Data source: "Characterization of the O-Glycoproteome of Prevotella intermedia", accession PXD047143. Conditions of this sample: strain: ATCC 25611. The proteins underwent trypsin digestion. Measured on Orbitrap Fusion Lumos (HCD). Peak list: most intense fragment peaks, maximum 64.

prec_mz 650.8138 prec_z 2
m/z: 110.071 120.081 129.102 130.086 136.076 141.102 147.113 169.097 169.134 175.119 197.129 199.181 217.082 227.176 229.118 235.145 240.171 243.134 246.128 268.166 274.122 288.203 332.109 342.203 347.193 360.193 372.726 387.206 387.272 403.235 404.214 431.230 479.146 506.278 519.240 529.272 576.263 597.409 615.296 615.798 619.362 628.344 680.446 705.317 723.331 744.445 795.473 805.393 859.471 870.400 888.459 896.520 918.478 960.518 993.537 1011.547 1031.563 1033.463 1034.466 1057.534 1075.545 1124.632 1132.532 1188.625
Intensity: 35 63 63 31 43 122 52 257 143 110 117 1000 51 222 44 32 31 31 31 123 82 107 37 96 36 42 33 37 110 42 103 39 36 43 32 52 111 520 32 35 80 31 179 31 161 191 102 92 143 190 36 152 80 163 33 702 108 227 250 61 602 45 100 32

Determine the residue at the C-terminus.
That is lysine (K).

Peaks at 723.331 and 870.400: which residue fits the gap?
Observed difference: 147.069. Matching residue: phenylalanine (F). Residue mass: 147.068.

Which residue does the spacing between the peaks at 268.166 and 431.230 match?
That is a gap of 163.064, so it matches tyrosine (Y) (residue mass 163.063).

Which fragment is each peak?
120.081: immonium F
129.102: y1-18
130.086: y1-17
136.076: immonium Y
141.102: a2
147.113: y1
169.097: b2
240.171: a3
268.166: b3
347.193: y3
360.193: int(PVY)
403.235: a4
404.214: y4
431.230: b4
519.240: y5
576.263: y6
615.296: y11^2
615.798: y11^2+i
705.317: y7-18
723.331: y7
870.400: y8
1033.463: y9
1034.466: y9+i
1132.532: y10

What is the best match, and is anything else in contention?
APVYFFGN(+0.98)GAEK
Estimated probability: 99%

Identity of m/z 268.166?
m/z 268.166 = b3; the first 3 residues (APV), charge 1+.

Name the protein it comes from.
TsaB protein (PI172_0534, A0AAD1BF92), residues 171 to 182 (shared; other genes: 1).

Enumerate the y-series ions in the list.
y1, y3, y4, y5, y6, y7, y8, y9, y10 and y11.